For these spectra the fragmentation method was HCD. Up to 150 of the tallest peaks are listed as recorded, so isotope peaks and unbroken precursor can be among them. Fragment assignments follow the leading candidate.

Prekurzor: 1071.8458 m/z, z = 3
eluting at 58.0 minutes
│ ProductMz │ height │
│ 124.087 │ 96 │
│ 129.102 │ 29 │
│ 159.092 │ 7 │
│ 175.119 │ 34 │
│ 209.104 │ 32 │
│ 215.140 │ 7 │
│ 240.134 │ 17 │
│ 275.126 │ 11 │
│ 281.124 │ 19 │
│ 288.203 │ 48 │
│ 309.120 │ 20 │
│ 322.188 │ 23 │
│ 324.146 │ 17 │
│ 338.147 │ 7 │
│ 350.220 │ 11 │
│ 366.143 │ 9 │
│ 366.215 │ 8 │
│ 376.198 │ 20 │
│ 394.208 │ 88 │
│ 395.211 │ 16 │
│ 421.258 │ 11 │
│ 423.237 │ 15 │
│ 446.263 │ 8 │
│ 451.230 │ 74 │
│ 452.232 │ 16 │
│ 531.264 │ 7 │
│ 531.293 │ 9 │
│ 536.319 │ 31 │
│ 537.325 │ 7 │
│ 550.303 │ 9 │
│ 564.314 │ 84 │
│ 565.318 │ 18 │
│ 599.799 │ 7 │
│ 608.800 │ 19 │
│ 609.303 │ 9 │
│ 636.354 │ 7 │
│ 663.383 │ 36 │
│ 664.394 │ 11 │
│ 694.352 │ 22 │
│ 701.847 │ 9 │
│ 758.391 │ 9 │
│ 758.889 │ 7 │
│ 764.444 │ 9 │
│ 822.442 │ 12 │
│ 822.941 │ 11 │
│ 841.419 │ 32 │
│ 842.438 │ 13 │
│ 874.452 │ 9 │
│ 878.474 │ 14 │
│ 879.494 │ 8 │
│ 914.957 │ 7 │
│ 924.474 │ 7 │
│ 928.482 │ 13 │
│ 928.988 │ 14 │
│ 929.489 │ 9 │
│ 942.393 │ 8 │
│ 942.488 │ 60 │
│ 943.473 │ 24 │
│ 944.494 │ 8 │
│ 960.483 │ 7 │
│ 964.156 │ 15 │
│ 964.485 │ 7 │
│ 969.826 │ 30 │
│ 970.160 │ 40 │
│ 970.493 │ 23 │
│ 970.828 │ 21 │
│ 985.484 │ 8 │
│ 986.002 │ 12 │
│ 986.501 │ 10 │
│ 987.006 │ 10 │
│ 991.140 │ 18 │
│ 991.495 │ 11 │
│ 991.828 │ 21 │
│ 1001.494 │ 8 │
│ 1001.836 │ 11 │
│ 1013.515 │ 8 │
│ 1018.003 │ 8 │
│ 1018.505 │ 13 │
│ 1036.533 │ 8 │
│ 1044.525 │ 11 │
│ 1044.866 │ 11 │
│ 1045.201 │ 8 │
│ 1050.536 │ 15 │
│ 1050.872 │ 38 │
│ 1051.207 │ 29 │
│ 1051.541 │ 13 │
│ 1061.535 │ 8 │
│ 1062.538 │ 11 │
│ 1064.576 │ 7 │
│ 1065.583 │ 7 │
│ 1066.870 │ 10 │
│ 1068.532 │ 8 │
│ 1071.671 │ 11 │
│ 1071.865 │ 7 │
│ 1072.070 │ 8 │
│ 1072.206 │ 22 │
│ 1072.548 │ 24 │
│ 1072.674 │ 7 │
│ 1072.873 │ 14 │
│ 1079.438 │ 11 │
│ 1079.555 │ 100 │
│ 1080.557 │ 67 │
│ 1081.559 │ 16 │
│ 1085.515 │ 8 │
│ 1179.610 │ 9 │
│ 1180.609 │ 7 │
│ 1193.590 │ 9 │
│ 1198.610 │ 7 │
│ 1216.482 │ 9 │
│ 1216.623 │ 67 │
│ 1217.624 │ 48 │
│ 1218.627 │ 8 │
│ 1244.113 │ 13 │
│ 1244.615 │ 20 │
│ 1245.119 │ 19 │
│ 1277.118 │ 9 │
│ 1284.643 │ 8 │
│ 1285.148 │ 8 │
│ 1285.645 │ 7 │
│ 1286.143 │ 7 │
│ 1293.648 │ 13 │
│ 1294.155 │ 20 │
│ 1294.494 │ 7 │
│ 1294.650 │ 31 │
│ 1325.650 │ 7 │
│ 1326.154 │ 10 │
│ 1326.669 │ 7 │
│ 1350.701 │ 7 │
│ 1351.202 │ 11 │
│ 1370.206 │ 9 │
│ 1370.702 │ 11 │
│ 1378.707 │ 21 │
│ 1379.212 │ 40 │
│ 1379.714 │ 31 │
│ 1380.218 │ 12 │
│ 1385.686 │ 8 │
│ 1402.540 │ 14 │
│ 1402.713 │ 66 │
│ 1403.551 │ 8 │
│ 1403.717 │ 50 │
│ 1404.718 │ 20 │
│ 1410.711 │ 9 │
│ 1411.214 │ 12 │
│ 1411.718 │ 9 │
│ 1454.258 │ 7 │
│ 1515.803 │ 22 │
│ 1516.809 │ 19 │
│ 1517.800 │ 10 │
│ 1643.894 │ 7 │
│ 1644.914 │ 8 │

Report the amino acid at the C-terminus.
Arginine (R).

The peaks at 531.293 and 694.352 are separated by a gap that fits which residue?
The match is tyrosine (Y): gap 163.059, residue mass 163.063.

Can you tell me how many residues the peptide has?
Residues: 25.

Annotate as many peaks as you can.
{"159.092": "imm W", "175.119": "y1", "215.140": "a2", "288.203": "y2", "531.264": "y8-H2O^2+", "531.293": "y4", "550.303": "b5", "599.799": "y9-H2O^2+", "608.800": "y9^2+", "609.303": "y9^2+ M+1", "663.383": "b6", "694.352": "y5", "701.847": "y10^2+", "758.391": "y11^2+", "758.889": "y11^2+ M+1", "764.444": "b7", "822.442": "y12^2+", "822.941": "y12^2+ M+1", "841.419": "y6", "878.474": "b8", "924.474": "y7-H2O", "942.488": "y7", "960.483": "y14^2+", "991.140": "y23^3+", "1018.003": "y15^2+", "1018.505": "y15^2+ M+1", "1061.535": "y8-H2O", "1062.538": "y8-H2O M+1", "1064.576": "b9", "1065.583": "b9 M+1", "1079.555": "y8", "1080.557": "y8 M+1", "1081.559": "y8 M+2", "1179.610": "b10", "1180.609": "b10 M+1"}

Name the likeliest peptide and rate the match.
IEHGIITNWDDM[+15.9949]EKIWHHTFYNELR (99%)